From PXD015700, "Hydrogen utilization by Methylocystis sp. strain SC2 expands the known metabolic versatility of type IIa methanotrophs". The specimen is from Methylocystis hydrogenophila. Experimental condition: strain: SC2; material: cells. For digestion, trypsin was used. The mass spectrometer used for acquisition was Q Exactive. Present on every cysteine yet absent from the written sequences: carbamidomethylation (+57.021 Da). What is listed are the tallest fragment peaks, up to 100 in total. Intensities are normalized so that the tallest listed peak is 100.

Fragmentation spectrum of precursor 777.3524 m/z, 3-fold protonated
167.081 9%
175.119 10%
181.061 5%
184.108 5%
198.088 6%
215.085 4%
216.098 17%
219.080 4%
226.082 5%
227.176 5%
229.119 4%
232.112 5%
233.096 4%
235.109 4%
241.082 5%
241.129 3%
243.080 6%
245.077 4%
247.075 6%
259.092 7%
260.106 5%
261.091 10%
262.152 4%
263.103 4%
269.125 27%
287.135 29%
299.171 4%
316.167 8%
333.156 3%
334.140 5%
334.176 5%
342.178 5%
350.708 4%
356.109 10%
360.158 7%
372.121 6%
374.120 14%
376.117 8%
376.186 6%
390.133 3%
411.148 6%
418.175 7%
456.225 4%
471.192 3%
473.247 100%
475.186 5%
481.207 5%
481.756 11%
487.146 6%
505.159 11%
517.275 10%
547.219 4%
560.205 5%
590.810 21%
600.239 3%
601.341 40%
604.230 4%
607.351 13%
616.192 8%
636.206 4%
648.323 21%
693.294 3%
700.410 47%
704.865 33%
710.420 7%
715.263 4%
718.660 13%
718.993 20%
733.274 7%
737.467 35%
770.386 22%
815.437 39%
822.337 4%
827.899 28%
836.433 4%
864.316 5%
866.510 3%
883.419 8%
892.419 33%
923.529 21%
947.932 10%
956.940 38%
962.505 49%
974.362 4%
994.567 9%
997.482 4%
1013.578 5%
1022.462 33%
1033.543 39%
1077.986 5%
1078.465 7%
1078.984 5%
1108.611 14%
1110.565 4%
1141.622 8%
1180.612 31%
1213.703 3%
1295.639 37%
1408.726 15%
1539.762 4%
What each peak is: {"175.119": "y1", "262.152": "y2", "473.247": "y4", "601.341": "y5", "700.410": "y6", "350.708": "y6++", "815.437": "y7", "962.505": "y8", "481.756": "y8++", "1033.543": "y9", "517.275": "y9++", "1180.612": "y10", "590.810": "y10++", "1295.639": "y11", "648.323": "y11++", "1408.726": "y12", "704.865": "y12++", "1539.762": "y13", "770.386": "y13++", "827.899": "y14++", "892.419": "y15++", "956.940": "y16++", "1022.462": "y17++", "287.135": "b3", "418.175": "b4", "547.219": "b5", "1078.465": "b19++", "456.225": "y4-NH3", "883.419": "y15-H2O++", "947.932": "y16-H2O++", "1077.986": "y18-NH3++", "269.125": "b3-H2O", "198.088": "internal SQ-H2O", "216.098": "internal SQ", "219.080": "internal DM-CO", "229.119": "internal LD", "232.112": "internal QM-CO", "233.096": "internal ME-CO", "235.109": "internal DF-CO", "241.082": "internal EE-H2O", "243.080": "internal ME-H2O", "245.077": "internal ED", "247.075": "internal DM", "259.092": "internal EE", "260.106": "internal QM", "261.091": "internal ME", "263.103": "internal DF", "334.140": "internal DFA", "356.109": "internal EED-H2O", "360.158": "internal DML", "372.121": "internal MEE-H2O", "374.120": "internal EED", "376.117": "internal EDM", "376.186": "internal LDF", "390.133": "internal MEE", "475.186": "internal DMLD", "481.207": "internal DFAF", "505.159": "internal MEED"}
Candidate: ASQMEEDMLDFAFDVKPNSR
Reliability: secure, 99%
Mods: none | Elemental formula: C99H152N26O35S2 | Calculated mass: 2329.0355 Da | Precursor error: -0.0 ppm | Share of listed intensity explained: 76% | Protein match: 2Fe-2S iron-sulfur cluster binding domain-containing protein (EHO51_13585, A0A3G8M9N4) | Protein positions: 61-80